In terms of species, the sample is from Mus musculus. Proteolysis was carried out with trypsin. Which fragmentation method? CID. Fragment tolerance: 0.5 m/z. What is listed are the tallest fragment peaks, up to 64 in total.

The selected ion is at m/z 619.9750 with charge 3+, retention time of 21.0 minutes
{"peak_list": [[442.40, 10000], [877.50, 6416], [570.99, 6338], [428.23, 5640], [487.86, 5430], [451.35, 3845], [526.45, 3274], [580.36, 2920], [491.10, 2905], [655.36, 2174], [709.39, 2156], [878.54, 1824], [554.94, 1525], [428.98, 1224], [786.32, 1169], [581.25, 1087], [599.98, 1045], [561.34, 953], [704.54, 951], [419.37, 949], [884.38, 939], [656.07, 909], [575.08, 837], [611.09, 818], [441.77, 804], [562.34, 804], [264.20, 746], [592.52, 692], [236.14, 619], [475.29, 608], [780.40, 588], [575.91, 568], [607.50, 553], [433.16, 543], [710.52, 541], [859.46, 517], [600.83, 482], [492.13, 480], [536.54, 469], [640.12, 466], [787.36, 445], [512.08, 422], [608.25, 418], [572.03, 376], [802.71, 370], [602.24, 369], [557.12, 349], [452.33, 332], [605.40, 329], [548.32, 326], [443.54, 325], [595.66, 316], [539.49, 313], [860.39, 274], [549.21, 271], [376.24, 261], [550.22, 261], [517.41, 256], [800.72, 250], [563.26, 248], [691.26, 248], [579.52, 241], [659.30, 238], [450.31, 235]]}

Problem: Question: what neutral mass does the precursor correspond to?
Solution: The expression (m/z − 1.00728) × 3 evaluates to 1856.903 Da.

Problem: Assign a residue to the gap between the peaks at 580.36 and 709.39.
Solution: The residue mass of glutamate (E) is 129.04, which matches the gap of 129.03.

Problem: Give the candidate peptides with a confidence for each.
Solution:
1. [+304.2071]-ADEPS[+79.9663]PPAEEK[+304.2071], probability 99%

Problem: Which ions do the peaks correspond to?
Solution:
m/z 442.40: b6-H3PO4++ or b5++
m/z 877.50: y5
m/z 570.99: y8-H3PO4++ or y7++
m/z 487.86: y6++
m/z 451.35: y1
m/z 526.45: b8-H3PO4++
m/z 580.36: y2
m/z 655.36: b10-H3PO4++
m/z 709.39: y3
m/z 878.54: y5 13C
m/z 786.32: b5-H3PO4
m/z 581.25: y2 13C
m/z 704.54: b10++
m/z 884.38: b5
m/z 575.08: b8++
m/z 780.40: y4
m/z 710.52: y3 13C
m/z 787.36: b5-H3PO4 13C
m/z 452.33: y1 13C
m/z 376.24: b1

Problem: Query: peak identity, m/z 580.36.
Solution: m/z 580.36 is assigned as y2, that is, the last 2 residues (EK), charge 1+.

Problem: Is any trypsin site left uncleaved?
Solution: The peptide contains none.

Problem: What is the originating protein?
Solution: General transcription factor 3C polypeptide 4 (Gtf3c4, Q8BMQ2), residues 13 to 23.

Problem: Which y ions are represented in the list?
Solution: y1, y2, y3, y4, y5 and y6.